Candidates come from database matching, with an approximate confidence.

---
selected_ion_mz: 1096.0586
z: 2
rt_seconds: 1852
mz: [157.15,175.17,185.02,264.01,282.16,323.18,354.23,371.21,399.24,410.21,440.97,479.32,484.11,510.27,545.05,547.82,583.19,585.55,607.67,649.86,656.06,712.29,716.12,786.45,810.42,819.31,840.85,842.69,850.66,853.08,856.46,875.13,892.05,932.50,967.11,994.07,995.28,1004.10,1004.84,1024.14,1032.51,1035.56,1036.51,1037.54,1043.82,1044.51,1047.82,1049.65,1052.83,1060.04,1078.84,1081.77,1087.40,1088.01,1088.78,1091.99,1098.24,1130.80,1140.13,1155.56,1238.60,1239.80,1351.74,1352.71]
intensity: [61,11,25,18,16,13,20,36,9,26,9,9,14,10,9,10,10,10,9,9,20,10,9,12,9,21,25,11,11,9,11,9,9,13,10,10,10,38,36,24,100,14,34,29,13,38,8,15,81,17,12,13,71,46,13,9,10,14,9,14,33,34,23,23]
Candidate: SPPQSQSKLSDSYSNTLPVR, 0.99
PTMs: none
Error: +5.0 ppm
Bonds covered: 11 of 19
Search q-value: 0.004
Peaks accounted for: 1052.83 [y_19++], 1087.40 [prec-H2O++], 157.15 [a_2], 1088.01 [prec-NH3++], 1004.10 [y_18++], 371.21 [y_3], 1036.51 [y_9], 1238.60 [y_11], 410.21 [b_4], 185.02 [b_2], 1352.71 [y_12 13C], 1351.74 [y_12], 354.23 [y_3-NH3], 282.16 [b_3], 1155.56 [b_11], 932.50 [y_8-NH3], 786.45 [y_7], 175.17 [y_1], 712.29 [b_7], 479.32 [b_5-H2O]

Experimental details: The sample under study is from Sus scrofa domesticus. The sample: strain: Duroc; material: seminal plasma extracellular vesicles; method: nano-LC C18, Orbitrap Fusion Lumos, positive mode, data-dependent acquisition. Digestion was done with trypsin. Fragmentation used: HCD. Fragments were measured at unit resolution, so match them within 0.5 m/z.